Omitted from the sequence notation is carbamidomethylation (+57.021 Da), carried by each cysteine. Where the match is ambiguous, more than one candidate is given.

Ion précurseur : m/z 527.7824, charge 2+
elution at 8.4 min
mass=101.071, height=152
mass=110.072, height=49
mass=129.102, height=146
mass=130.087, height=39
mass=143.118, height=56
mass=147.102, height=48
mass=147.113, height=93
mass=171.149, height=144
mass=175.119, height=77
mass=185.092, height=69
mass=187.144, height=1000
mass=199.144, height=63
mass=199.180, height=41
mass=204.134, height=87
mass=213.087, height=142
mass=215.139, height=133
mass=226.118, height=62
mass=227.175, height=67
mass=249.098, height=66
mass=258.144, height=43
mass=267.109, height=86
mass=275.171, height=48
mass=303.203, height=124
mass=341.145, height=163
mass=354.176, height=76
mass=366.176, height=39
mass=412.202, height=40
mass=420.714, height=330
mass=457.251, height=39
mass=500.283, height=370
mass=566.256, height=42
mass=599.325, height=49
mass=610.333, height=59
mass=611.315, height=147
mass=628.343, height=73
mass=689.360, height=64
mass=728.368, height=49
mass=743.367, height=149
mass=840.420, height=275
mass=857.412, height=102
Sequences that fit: {"TLPDQPQQK": "99%"}
Molecular formula: C45H75N13O16
Precursor error: +4.5 ppm
Share of listed intensity explained: 73%
Backbone bonds with an ion: 6 of 8
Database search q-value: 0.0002
Protein match: GH16 domain-containing protein (CHLRE_12g509200v5, A0A2K3D2P5)
Observed mass: 1053.550 Da
Explained peaks: 101.071 is Imm-Q, 129.102 is y1-H2O, 130.087 is y1-NH3, 147.113 is y1, 185.092 is int PD-CO, 187.144 is a2, 213.087 is int PD, 215.139 is b2, 226.118 is int QP, 258.144 is y2-NH3, 275.171 is y2, 341.145 is int PDQ, 354.176 is int QPQ, 412.202 is y7-NH3++, 420.714 is y7++, 500.283 is y4, 566.256 is int PDQPQ, 611.315 is y5-NH3, 628.343 is y5, 743.367 is y6, 840.420 is y7

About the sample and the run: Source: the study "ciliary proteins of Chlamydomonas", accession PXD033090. Species sampled: Chlamydomonas reinhardtii. Sample conditions: strain: 21gr (CC-1690, mt+); genotype: wild type; material: cilia. Digested with trypsin. Instrument: Q Exactive HF (fragmentation by HCD).